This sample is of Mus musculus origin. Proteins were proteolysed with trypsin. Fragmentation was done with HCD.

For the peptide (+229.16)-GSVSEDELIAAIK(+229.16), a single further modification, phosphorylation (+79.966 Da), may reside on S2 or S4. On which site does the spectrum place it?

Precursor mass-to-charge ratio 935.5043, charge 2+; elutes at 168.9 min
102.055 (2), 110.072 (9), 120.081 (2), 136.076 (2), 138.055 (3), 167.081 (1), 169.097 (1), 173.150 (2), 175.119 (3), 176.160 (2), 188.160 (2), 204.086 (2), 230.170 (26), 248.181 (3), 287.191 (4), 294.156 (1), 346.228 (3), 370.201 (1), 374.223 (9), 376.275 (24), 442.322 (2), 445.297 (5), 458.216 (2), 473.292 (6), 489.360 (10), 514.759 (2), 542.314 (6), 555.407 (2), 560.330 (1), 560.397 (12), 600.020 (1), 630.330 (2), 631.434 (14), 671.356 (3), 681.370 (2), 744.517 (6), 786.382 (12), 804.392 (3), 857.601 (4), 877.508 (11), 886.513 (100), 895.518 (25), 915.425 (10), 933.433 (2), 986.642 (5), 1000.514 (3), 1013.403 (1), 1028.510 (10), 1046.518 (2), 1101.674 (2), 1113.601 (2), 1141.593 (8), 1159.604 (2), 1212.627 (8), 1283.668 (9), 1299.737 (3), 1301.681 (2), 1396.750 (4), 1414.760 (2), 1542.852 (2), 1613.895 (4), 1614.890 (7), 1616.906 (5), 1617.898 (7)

When tested against b2 at 374.223 and b3 at 473.292, the placement at S4 holds and the placement at S2 does not. The site is S4, that is, (+229.16)-GSVS(+79.97)EDELIAAIK(+229.16).

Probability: 99%
Fragment ions: 102.055 Imm-E; 230.170 tag ion; 287.191 b1; 346.228 a2; 374.223 b2; 376.275 y1; 445.297 a3; 473.292 b3; 489.360 y2; 542.314 b4-H3PO4; 560.397 y3; 631.434 y4; 671.356 b5-H3PO4; 744.517 y5; 786.382 b6-H3PO4; 857.601 y6; 886.513 precursor-H3PO4 2+; 915.425 b7-H3PO4; 986.642 y7; 1013.403 b7; 1028.510 b8-H3PO4; 1101.674 y8; 1141.593 b9-H3PO4; 1212.627 b10-H3PO4; 1283.668 b11-H3PO4; 1299.737 y10-H3PO4; 1396.750 b12-H3PO4